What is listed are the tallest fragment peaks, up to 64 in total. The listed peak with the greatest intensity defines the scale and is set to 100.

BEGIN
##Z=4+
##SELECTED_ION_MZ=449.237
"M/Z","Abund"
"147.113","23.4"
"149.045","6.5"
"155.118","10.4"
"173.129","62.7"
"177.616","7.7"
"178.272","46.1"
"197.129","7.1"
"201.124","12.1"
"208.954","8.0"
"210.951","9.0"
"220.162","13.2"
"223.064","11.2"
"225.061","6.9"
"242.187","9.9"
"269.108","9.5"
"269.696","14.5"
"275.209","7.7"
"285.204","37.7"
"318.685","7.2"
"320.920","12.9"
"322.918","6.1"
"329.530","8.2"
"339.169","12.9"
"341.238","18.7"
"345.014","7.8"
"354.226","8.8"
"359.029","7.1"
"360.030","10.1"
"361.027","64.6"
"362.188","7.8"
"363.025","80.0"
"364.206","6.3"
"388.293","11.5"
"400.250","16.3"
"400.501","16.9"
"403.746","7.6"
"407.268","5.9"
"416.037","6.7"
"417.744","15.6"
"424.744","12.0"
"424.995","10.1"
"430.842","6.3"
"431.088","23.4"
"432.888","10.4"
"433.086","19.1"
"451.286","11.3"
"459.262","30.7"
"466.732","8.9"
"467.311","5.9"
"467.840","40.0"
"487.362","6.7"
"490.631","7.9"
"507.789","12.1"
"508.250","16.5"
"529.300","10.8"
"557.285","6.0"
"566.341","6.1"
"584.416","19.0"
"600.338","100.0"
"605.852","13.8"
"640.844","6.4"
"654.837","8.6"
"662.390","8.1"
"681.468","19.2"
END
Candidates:
  RKS[Phospho]LVMHT[Phospho]PPVLKK (confident, 99%)
Modified residues: phosphorylation on S3 and phosphorylation on T8
Chemical formula: C74H134N22O23P2S
Observed mass: 1792.919 Da
Order not fixed by the main ion series: R1-K2, S3-H7
Assigned peaks:
- b2, 285.204
- y1, 147.113
- y6, 681.468
- y5, 584.416
- y6 2+, 341.238
- b8-H3PO4 2+, 508.250
- b7-H3PO4 2+, 417.744
- precursor-H3PO4 4+, 424.744
- y3, 388.293
- y8-H3PO4 2+, 451.286
- precursor-H3PO4 4+ iso1, 424.995
- b7 2+, 466.732
- b3-H3PO4, 354.226
- b11-H3PO4 2+, 654.837
- b3-H3PO4 2+, 177.616
- y2, 275.209
- y4, 487.362
- y10-H3PO4 2+, 566.341
- y9-NH3 2+, 557.285
- b4-H3PO4, 467.311
- internal PPVL, 407.268

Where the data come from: The study covers Saccharomyces cerevisiae and Homo sapiens. The sample: extract: phosphopeptides (Fe(III)-IMAC enrichment). MS used: Orbitrap Fusion Lumos.